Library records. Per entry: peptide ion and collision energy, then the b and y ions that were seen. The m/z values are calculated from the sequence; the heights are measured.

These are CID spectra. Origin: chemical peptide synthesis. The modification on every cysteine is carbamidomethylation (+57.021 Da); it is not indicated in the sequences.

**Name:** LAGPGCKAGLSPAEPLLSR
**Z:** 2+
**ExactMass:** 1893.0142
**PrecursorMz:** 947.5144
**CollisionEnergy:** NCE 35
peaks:
1) 339.203   1 [b4]
2) 375.235   2 [y3]
3) 396.224   1 [b5]
4) 463.250   1 [b10²⁺]
5) 485.272   1 [y9²⁺]
6) 488.319   1 [y4]
7) 555.292   1 [b12²⁺]
8) 556.255   5 [b6]
9) 570.325   1 [y11²⁺]
10) 585.372   61 [y5]
11) 590.811   1 [b13²⁺]
12) 605.843   1 [y12²⁺]
13) 655.332   1 [b14²⁺]
14) 669.891   2 [y13²⁺]
15) 684.350   15 [b7]
16) 714.414   6 [y6]
17) 749.906   3 [y14²⁺]
18) 755.387   15 [b8]
19) 778.417   3 [y15²⁺]
20) 785.452   4 [y7]
21) 812.408   8 [b9]
22) 826.943   40 [y16²⁺]
23) 855.454   100 [y17²⁺]
24) 860.459   1 [b18²⁺]
25) 882.504   69 [y8]
26) 890.972   18 [y18²⁺]
27) 925.492   27 [b10]
28) 969.536   66 [y9]
29) 1012.524   20 [b11]
30) 1082.620   14 [y10]
31) 1109.577   1 [b12]
32) 1139.642   66 [y11]
33) 1180.614   3 [b13]
34) 1210.679   61 [y12]
35) 1309.657   26 [b14]
36) 1338.774   15 [y13]
37) 1406.710   1 [b15]
38) 1498.805   4 [y14]
39) 1519.794   2 [b16]
40) 1555.826   2 [y15]
41) 1632.878   2 [b17]
42) 1652.879   1 [y16]
43) 1709.900   1 [y17]
44) 1719.910   2 [b18]
45) 1780.937   1 [y18]

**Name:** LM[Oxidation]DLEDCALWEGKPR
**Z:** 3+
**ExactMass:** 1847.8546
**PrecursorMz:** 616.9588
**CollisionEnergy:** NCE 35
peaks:
1) 175.119   1 [y1]
2) 229.148   1 [y4²⁺]
3) 261.127   3 [b2]
4) 272.172   2 [y2]
5) 376.154   5 [b3]
6) 386.709   2 [y6²⁺]
7) 400.267   1 [y3]
8) 443.251   2 [y7²⁺]
9) 457.288   6 [y4]
10) 478.769   1 [y8²⁺]
11) 489.238   3 [b4]
12) 558.785   8 [y9²⁺]
13) 586.331   6 [y5]
14) 618.280   1 [b5]
15) 680.819   13 [y11²⁺]
16) 733.307   1 [b6]
17) 737.361   13 [y12²⁺]
18) 772.410   5 [y6]
19) 789.352   1 [b13²⁺]
20) 794.875   100 [y13²⁺]
21) 837.879   10 [b14²⁺]
22) 868.393   11 [y14²⁺]
23) 885.494   2 [y7]
24) 893.338   1 [b7]
25) 956.531   1 [y8]
26) 964.375   2 [b8]
27) 1077.459   1 [b9]
28) 1116.562   1 [y9]
29) 1263.538   1 [b10]
30) 1360.631   1 [y11]
31) 1392.581   1 [b11]
32) 1449.603   1 [b12]

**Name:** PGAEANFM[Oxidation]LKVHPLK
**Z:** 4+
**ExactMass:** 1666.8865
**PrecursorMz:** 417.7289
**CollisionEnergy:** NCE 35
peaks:
1) 147.113   15 [y1]
2) 155.081   7 [b2]
3) 179.128   29 [y3²⁺]
4) 198.464   3 [y5³⁺]
5) 226.119   12 [b3]
6) 241.162   2 [y6³⁺]
7) 260.197   9 [y2]
8) 297.192   12 [y5²⁺]
9) 327.869   20 [y8³⁺]
10) 355.161   47 [b4]
11) 357.250   47 [y3]
12) 361.240   22 [y6²⁺]
13) 376.891   100 [y9³⁺]
14) 417.782   2 [y7²⁺]
15) 426.198   18 [b5]
16) 437.889   23 [b12³⁺]
17) 438.585   25 [y11³⁺]
18) 470.240   21 [b13³⁺]
19) 481.599   16 [y12³⁺]
20) 491.299   80 [y8²⁺]
21) 494.309   13 [y4]
22) 505.278   30 [y13³⁺]
23) 507.934   9 [b14³⁺]
24) 524.285   39 [y14³⁺]
25) 538.266   9 [b10²⁺]
26) 540.241   35 [b6]
27) 564.834   84 [y9²⁺]
28) 587.800   18 [b11²⁺]
29) 593.377   19 [y5]
30) 621.855   23 [y10²⁺]
31) 656.329   23 [b12²⁺]
32) 657.374   36 [y11²⁺]
33) 687.310   8 [b7]
34) 721.472   16 [y6]
35) 721.895   16 [y12²⁺]
36) 757.413   1 [y13²⁺]
37) 761.398   1 [b14²⁺]
38) 785.924   1 [y14²⁺]
39) 834.345   3 [b8]
40) 834.556   3 [y7]
41) 947.429   1 [b9]
42) 981.591   1 [y8]
43) 1075.524   1 [b10]

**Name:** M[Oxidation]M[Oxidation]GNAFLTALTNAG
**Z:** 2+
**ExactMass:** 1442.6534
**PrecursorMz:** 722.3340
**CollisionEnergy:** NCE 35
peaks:
1) 261.119   12 [y3]
2) 295.078   1 [b2]
3) 352.100   1 [b3]
4) 362.167   33 [y4]
5) 466.142   6 [b4]
6) 475.251   29 [y5]
7) 537.180   22 [b5]
8) 546.288   46 [y6]
9) 647.336   81 [y7]
10) 760.420   23 [y8]
11) 797.332   64 [b7]
12) 898.380   54 [b8]
13) 907.488   18 [y9]
14) 969.417   58 [b9]
15) 978.525   3 [y10]
16) 1082.501   100 [b10]
17) 1092.568   3 [y11]
18) 1149.590   1 [y12]
19) 1183.549   41 [b11]
20) 1296.625   1 [y13]
21) 1297.592   5 [b12]

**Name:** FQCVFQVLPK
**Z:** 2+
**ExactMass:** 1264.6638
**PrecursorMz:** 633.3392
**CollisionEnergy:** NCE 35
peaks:
1) 244.166   26 [y2]
2) 276.134   29 [b2]
3) 357.250   19 [y3]
4) 415.760   1 [y7²⁺]
5) 436.165   15 [b3]
6) 456.318   8 [y4]
7) 495.776   5 [y8²⁺]
8) 535.233   8 [b4]
9) 559.805   7 [y9²⁺]
10) 584.377   11 [y5]
11) 682.302   4 [b5]
12) 731.445   37 [y6]
13) 810.360   3 [b6]
14) 830.513   25 [y7]
15) 909.429   17 [b7]
16) 990.544   100 [y8]
17) 1022.513   40 [b8]
18) 1118.603   1 [y9]
19) 1119.566   1 [b9]